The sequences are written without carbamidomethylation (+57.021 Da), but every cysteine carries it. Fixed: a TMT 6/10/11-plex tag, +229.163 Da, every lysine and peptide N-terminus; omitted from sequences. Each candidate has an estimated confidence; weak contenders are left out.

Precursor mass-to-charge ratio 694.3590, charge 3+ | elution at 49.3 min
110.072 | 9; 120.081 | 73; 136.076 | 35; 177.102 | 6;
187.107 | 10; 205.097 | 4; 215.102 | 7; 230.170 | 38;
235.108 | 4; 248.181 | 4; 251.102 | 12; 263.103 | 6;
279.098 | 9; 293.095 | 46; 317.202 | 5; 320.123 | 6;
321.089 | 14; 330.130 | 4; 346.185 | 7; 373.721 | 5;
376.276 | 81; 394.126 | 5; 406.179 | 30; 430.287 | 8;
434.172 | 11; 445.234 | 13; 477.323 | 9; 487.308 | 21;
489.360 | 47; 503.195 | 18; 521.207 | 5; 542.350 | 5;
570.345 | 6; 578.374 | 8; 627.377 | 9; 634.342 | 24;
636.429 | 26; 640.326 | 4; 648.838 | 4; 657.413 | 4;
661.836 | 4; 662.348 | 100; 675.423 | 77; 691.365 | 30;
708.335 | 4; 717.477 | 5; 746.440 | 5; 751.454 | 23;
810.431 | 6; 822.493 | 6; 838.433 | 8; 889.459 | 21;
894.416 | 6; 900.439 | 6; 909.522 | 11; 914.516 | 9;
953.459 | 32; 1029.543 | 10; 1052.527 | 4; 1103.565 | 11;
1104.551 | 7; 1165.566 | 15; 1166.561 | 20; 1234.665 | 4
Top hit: SLGM(+15.99)GFDVDYDFLK (confident)
PTMs: oxidation on M4; Calculated monoisotopic mass: 2080.0593 Da; Error: -2.0 ppm; Explained intensity: 54%; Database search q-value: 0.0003; From protein: Inter-alpha-trypsin inhibitor heavy chain H2 (ITIH2, P19823); Position in protein: 450-463; Taxon: Homo sapiens; Measured neutral mass: 2080.055 Da; Termini: one end was not made by the enzyme
Matched peaks: 120.081 = imm. F | 136.076 = imm. Y | 177.102 = internal GF-CO | 187.107 = internal DV-CO | 205.097 = internal GF | 215.102 = internal DV | 230.170 = intact tag | 235.108 = internal FD-CO | 251.102 = internal DY-CO | 263.103 = internal FD | 279.098 = internal DY | 317.202 = b1+ | 320.123 = internal GFD | 330.130 = internal DVD | 376.276 = y1+ | 394.126 = internal DYD | 430.287 = b2+ | 487.308 = b3+ | 489.360 = y2+ | 570.345 = b4-CH4SO+ | 634.342 = b4+ | 636.429 = y3+ | 691.365 = b5+ | 751.454 = y4+ | 838.433 = b6+ | 889.459 = b7-CH4SO+ | 914.516 = y5+ | 953.459 = b7+ | 1029.543 = y6+ | 1052.527 = b8+

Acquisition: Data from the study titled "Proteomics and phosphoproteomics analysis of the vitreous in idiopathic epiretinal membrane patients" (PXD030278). The sample derives from Homo sapiens. Sample details: material: vitreous humor. Cleavage enzyme: trypsin. The instrument in this experiment was Orbitrap Exploris 480; ions were fragmented by HCD.